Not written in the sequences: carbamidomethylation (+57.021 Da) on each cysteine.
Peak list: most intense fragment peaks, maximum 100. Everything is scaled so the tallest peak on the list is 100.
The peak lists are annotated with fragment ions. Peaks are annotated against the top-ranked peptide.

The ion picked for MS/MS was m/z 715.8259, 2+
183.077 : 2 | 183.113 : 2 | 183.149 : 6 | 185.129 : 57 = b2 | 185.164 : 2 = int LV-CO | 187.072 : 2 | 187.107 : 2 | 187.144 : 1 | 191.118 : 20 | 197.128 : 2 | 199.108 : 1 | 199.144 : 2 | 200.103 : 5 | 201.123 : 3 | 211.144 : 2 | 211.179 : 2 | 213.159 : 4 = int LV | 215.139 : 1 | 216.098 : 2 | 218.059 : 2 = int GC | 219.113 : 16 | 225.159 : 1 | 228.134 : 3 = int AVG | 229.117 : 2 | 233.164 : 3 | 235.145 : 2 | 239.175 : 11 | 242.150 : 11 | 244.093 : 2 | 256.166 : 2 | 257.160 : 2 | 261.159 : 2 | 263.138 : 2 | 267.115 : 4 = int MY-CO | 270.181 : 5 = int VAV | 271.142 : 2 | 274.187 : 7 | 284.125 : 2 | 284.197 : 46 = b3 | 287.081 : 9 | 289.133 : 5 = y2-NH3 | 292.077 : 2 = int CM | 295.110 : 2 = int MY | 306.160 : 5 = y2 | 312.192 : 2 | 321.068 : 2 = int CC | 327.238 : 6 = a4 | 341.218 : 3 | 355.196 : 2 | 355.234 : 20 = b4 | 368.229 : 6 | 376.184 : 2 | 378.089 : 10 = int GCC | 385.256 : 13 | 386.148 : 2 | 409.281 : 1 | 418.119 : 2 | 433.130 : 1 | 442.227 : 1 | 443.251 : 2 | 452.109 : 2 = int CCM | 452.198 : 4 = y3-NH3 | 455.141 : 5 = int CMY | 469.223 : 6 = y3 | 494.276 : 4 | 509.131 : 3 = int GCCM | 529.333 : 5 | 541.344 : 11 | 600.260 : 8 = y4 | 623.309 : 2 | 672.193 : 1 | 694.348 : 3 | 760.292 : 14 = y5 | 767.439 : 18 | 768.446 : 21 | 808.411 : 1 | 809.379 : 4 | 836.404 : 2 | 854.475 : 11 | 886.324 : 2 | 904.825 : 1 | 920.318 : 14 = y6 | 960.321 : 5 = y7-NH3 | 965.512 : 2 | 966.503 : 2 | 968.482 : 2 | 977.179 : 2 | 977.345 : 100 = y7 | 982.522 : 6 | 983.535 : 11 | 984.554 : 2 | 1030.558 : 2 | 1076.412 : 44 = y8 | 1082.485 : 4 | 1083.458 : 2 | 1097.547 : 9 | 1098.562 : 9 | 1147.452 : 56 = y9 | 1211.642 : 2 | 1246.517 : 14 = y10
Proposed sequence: ALVAVGCCMYMR
How sure: 99%
Elemental formula: C59H99N17O16S4; Error: +2.4 ppm; Measured neutral mass: 1429.637 Da
Likely also present: AFLDQSPEGVPLR [z=2] - b2 (219.11) | y3 (385.26) | y5 (541.34) | y7 (767.44) | y8 (854.48)

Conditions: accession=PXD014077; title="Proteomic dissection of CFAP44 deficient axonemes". Source organism: Leishmania mexicana MHOM/GT/2001/U1103. Conditions of this sample: strain: MHOM/GT/2001/U1103 Cas9 T7; material: flagellar skeletons (axonemes) of promastigotes; genotype: parental (Cas9 T7); extract: detergent- and salt-insoluble flagellar skeleton fraction. Digestion protease: trypsin. Data were collected with HCD fragmentation on Q Exactive.